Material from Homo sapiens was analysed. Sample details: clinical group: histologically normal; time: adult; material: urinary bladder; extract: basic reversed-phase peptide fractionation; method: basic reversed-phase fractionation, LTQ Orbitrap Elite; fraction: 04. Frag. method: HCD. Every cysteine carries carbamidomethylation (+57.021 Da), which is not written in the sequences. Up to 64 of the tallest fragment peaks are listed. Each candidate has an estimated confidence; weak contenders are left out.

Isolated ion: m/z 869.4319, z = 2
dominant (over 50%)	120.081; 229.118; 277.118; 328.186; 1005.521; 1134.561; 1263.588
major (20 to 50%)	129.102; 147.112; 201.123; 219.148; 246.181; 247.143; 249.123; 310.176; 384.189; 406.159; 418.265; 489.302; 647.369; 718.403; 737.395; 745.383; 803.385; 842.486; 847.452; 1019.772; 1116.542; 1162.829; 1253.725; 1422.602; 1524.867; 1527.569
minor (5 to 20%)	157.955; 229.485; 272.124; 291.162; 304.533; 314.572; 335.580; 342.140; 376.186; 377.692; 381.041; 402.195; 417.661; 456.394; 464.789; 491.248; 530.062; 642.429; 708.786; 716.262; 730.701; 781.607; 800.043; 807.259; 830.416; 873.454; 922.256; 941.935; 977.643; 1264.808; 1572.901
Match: LDVFEEGTEASAATAVK (confidence 99%)
Modifications: none
Theoretical neutral mass: 1736.8469 Da
Mass error: +1.4 ppm
Cleavages seen: 11 of 16
Species: Homo sapiens
Measured neutral mass: 1736.849 Da
Residues whose order the peaks leave open: L1-D2, F4-E5, G7-T8, S11-A12, T14-A15
Peak annotations:
- 120.081: immonium F
- 129.102: y1-H2O
- 147.112: y1
- 201.123: a2
- 219.148: int(VF-CO)
- 229.118: b2
- 246.181: y2
- 247.143: int(VF)
- 249.123: int(FE-CO)
- 277.118: int(FE)
- 310.176: b3-H2O
- 328.186: b3
- 376.186: int(VFE)
- 406.159: int(FEE)
- 418.265: y4
- 489.302: y5
- 647.369: y7
- 718.403: y8
- 830.416: y9-NH3
- 847.452: y9
- 1005.521: y11
- 1116.542: y12-H2O
- 1134.561: y12